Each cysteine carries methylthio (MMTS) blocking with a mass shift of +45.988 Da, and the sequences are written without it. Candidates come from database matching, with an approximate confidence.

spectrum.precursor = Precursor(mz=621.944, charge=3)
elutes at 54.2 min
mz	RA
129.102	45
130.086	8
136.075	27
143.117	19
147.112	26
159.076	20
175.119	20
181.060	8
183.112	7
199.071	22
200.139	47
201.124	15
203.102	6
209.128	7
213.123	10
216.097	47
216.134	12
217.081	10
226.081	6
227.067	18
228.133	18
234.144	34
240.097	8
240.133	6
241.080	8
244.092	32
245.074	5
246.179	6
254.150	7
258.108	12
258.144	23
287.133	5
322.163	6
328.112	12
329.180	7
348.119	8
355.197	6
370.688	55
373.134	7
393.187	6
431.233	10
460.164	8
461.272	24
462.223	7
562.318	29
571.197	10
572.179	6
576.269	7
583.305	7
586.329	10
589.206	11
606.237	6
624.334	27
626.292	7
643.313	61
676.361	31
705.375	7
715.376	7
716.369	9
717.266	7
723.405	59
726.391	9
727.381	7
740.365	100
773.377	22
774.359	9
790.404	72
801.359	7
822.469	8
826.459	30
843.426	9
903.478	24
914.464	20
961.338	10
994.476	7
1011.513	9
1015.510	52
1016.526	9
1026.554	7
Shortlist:
#1 NEDTEQEDINNTNLSK, 99%
Mods: none | Chemical formula: C73H118N22O35 | Calculated mass: 1862.8130 Da | Matched intensity: 35% | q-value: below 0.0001 | Protein: Histidine permease (HIP1, P06775) | Protein's organism: Saccharomyces cerevisiae | Observed mass: 1862.810 Da
Labelled peaks:
790.40,y7
216.10,a2
129.10,y1-H2O
234.14,y2
244.09,b2
676.36,y6
562.32,y5
147.11,y1
903.48,y8
461.27,y4
773.38,y7-NH3
227.07,b2-NH3
216.13,y2-H2O
589.21,b5
571.20,b5-H2O
961.34,b8
460.16,b4
130.09,y1-NH3
329.18,internal TNL
717.27,b6
373.13,internal QED
226.08,b2-H2O
572.18,b5-NH3

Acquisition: The biological material was derived from Saccharomyces cerevisiae. Yeast grown in YPD to mid-log phase and lysed by cryogrinding with NEM. Lysate was native or urea-denatured, then pulled down with OtUBD or control resin and eluted with glycine pH 2.5. Proteins were MMTS-alkylated, trypsin-digested and analysed by LC-MS/MS on a Q Exactive. Recorded for this sample: material: whole cell lysate, affinity pulldown eluate; medium: YPD; time: mid-exponential phase. The digesting enzyme was trypsin. The mass spectrometer was Q Exactive.